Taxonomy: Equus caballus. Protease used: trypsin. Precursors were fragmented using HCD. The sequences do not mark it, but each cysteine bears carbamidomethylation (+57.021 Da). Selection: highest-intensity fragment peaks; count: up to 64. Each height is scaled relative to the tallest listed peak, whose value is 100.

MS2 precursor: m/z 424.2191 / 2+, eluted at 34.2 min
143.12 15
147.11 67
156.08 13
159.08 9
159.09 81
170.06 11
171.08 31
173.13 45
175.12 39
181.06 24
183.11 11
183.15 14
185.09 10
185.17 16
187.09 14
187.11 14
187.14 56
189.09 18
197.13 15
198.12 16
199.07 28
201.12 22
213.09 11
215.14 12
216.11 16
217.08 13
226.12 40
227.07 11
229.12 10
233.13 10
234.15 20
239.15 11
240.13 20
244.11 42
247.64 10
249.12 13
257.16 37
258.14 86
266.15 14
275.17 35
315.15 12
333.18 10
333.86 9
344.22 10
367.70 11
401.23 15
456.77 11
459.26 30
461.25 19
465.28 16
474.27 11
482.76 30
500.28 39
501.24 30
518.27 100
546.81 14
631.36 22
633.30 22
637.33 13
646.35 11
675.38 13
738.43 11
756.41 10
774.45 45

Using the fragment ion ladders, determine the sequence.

Charge 2+ and m/z 424.2191 put the neutral mass of the precursor at 846.424 Da.

Start at 19.018 (water plus a proton) and follow the y series from the C-terminus:
y1 147.11: +128.09 = K
y2 275.17: +128.06 = Q
y3 461.25: +186.08 = W
y4 518.27: +57.02 = G
y5 631.36: +113.09 = L/I
Subtracting the last y ion from MH+: 216.07 = a gap, perhaps D + T, or E + S

From these steps alone: [216.07]LGWQK. Each L may be isoleucine.

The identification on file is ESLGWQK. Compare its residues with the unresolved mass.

ES weighs 216.075, for the gap of 216.07.
Total: 846.424 Da calculated, 846.424 Da from the precursor.

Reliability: firm, 98%
Explained peaks:
| m/z | ion |
|---|---|
| 518.27 | y4 |
| 258.14 | y2-NH3 |
| 159.09 | imm W |
| 147.11 | y1 |
| 257.16 | y2-H2O |
| 275.17 | y2 |
| 501.24 | y4-NH3 |
| 199.07 | b2-H2O |
| 631.36 | y5 |
| 461.25 | y3 |
| 189.09 | a2 |
| 217.08 | b2 |